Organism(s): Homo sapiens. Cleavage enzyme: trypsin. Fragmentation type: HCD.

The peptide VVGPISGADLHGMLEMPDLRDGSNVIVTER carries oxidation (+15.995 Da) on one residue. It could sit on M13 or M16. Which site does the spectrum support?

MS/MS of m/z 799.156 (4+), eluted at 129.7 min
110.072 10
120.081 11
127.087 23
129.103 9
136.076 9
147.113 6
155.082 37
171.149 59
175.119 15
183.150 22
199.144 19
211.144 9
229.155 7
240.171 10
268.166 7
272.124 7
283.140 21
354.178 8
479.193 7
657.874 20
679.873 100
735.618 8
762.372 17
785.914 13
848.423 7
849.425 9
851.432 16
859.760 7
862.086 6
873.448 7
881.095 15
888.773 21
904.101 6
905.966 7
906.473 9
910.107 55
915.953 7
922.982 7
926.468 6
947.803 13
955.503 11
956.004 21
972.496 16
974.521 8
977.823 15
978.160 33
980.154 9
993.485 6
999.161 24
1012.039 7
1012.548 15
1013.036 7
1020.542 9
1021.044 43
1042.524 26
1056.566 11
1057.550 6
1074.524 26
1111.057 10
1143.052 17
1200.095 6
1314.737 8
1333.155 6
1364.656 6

Site assignment: M13 (VVGPISGADLHGM(+15.99)LEMPDLRDGSNVIVTER). For y15++ at 851.432, y16++ at 915.953 and y17++ at 972.496, M13 gives a match and placement on M16 gives none.

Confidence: 99%
Assigned peaks: 110.072 is Imm-H, 127.087 is GP-CO internal, 155.082 is GP internal, 171.149 is a2, 175.119 is y1, 183.150 is PI-CO internal, 199.144 is b2, 211.144 is PI internal, 268.166 is GPI internal, 679.873 is y12++, 762.372 is y20+++, 785.914 is y14++, 851.432 is y15++, 859.760 is b25+++, 862.086 is y23+++, 881.095 is y24+++, 910.107 is y25+++, 915.953 is y16++, 947.803 is y26+++, 972.496 is y17++, 974.521 is y9, 980.154 is y27+++, 999.161 is y28+++, 1042.524 is y19-CH4SO++, 1074.524 is y19++, 1111.057 is y20-CH4SO++, 1143.052 is y20++, 1364.656 is y25++